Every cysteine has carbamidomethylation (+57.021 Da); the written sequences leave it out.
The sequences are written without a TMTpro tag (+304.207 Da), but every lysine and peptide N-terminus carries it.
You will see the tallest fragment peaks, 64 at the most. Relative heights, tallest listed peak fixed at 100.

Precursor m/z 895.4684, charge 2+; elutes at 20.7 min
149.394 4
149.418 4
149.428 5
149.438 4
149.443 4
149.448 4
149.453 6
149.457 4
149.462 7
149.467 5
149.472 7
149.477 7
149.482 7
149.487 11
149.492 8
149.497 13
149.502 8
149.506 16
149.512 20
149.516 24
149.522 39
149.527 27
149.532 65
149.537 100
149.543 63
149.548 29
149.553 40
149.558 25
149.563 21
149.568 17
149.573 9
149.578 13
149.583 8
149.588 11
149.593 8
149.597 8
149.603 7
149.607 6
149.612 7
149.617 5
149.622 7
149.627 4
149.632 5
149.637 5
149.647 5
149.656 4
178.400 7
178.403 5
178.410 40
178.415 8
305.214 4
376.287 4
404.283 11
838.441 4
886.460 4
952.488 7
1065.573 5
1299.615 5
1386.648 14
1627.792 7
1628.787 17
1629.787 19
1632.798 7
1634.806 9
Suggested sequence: VSSSTGEIFTTSNR - good, 90%
Chemical formula: C69[13C]7H125N19[15N]2O28; Matched intensity: 7%; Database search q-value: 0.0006; Organism: Homo sapiens
Peak identities:
149.394 4 ?
149.418 4 ?
149.428 5 ?
149.438 4 ?
149.443 4 ?
149.448 4 ?
149.453 6 ?
149.457 4 ?
149.462 7 ?
149.467 5 ?
149.472 7 ?
149.477 7 ?
149.482 7 ?
149.487 11 ?
149.492 8 ?
149.497 13 ?
149.502 8 ?
149.506 16 ?
149.512 20 ?
149.516 24 ?
149.522 39 ?
149.527 27 ?
149.532 65 ?
149.537 100 ?
149.543 63 ?
149.548 29 ?
149.553 40 ?
149.558 25 ?
149.563 21 ?
149.568 17 ?
149.573 9 ?
149.578 13 ?
149.583 8 ?
149.588 11 ?
149.593 8 ?
149.597 8 ?
149.603 7 ?
149.607 6 ?
149.612 7 ?
149.617 5 ?
149.622 7 ?
149.627 4 ?
149.632 5 ?
149.637 5 ?
149.647 5 ?
149.656 4 ?
178.400 7 ?
178.403 5 ?
178.410 40 ?
178.415 8 ?
305.214 4 tag ion
376.287 4 a1
404.283 11 b1
838.441 4 y7
886.460 4 parent-H2O++
952.488 7 b7
1065.573 5 b8
1299.615 5 y12
1386.648 14 y13
1627.792 7 ?
1628.787 17 ?
1629.787 19 ?
1632.798 7 ?
1634.806 9 ?

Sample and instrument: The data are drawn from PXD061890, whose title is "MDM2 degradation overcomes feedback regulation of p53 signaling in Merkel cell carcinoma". The origin of the sample is Homo sapiens. The protease used was trypsin. Instrument and fragmentation method: Orbitrap Fusion Lumos, HCD.